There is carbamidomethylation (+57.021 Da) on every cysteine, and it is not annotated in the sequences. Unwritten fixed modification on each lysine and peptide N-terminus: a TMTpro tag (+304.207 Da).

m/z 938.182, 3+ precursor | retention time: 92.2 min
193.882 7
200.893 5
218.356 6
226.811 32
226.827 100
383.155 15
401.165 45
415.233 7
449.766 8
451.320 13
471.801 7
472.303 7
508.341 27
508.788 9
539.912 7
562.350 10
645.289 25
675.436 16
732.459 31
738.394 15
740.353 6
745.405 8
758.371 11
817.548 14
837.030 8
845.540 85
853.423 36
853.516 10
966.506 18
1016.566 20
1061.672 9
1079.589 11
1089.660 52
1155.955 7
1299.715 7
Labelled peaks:
451.320  y1
508.341  y2
738.394  y4
853.423  y5
966.506  y6
1079.589  y7
562.350  b3
675.436  b4
732.459  b5
845.540  b6
1089.660  b8
817.548  a6
1061.672  a8
401.165  internal PSTD
415.233  internal GLPF
645.289  internal PFPSTD
Top hit: VGTIGLPFPSTDIMLIDDDGK (0.99)
PTMs: only the fixed ones | Backbone bonds with an ion: 11 of 20 | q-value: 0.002 | Protein: Long-chain-fatty-acid--CoA ligase (fadD, Q6MM42) | Protein positions: 377-397 | Species: Bdellovibrio bacteriovorus | Neutral mass: 2811.524 Da | Order not fixed by the main ion series: V1-T3, P7-F8, P9-M14

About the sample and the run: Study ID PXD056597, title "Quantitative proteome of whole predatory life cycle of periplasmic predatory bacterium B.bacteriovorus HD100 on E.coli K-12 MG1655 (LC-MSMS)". Species: Bdellovibrio bacteriovorus HD100. Experimental condition: strain: HD100 and K-12 MG1655; material: cell pellet; genotype: wild type; medium: Ca/HEPES buffer. Protein digestion was performed with trypsin. Recorded on Orbitrap Fusion Lumos.